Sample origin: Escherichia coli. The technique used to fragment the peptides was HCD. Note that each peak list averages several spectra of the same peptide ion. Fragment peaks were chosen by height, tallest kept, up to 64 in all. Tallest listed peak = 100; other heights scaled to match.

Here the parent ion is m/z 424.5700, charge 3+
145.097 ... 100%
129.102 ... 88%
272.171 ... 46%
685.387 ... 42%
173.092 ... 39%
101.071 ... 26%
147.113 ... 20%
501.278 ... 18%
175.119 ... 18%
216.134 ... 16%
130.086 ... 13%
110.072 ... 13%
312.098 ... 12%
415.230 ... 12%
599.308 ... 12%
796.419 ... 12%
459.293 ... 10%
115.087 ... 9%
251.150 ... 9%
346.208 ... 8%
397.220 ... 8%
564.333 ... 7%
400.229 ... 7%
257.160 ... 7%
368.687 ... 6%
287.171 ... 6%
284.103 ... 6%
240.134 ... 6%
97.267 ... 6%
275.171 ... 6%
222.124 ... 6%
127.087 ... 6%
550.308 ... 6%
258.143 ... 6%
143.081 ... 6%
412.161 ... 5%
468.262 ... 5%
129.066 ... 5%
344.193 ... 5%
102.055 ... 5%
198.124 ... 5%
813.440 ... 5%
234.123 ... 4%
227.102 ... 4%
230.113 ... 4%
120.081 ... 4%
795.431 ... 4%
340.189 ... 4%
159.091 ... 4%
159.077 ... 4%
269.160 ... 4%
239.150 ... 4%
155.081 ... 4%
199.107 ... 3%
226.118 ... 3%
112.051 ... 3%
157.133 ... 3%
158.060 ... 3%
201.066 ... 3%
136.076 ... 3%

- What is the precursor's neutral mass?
  1270.688 Da, where the mass equals 3 times (m/z − 1.00728).

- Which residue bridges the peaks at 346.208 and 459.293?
  Peak-to-peak difference 113.085; matches leucine or isoleucine (L/I), residue mass 113.084.

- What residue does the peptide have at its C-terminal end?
  Lysine, written K.

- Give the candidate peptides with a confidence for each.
  TAASKQPELAQK
Est. probability: 99%

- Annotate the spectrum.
  101.071 imm Q, 102.055 imm E, 115.087 internal AA-CO, 129.102 y1-H2O, 130.086 y1-NH3, 143.081 internal AA, 145.097 a2, 147.113 y1, 155.081 b2-H2O, 159.077 internal AS, 173.092 b2, 199.107 internal PE-CO, 216.134 a3, 226.118 b3-H2O, 227.102 internal PE, 230.113 internal AAS, 257.160 y2-H2O, 258.143 y2-NH3, 269.160 internal ASK-H2O, 275.171 y2, 287.171 internal ASK, 340.189 internal PEL, 344.193 internal SKQ, 346.208 y3, 415.230 internal ASKQ, 459.293 y4, 550.308 y10++, 685.387 y6, 796.419 y7-NH3

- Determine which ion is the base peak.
  The peak at m/z 145.097 is a2: the first 2 residues (TA), charge 1+, minus CO.

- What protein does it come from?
  Thiamine-binding periplasmic protein (thiB, P31550), residues 250 to 261.

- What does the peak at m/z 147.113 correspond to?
  m/z 147.113 is due to y1, that is, the last residue (K), charge 1+.

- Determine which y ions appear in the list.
  y1, y2, y3, y4, y6 and y10.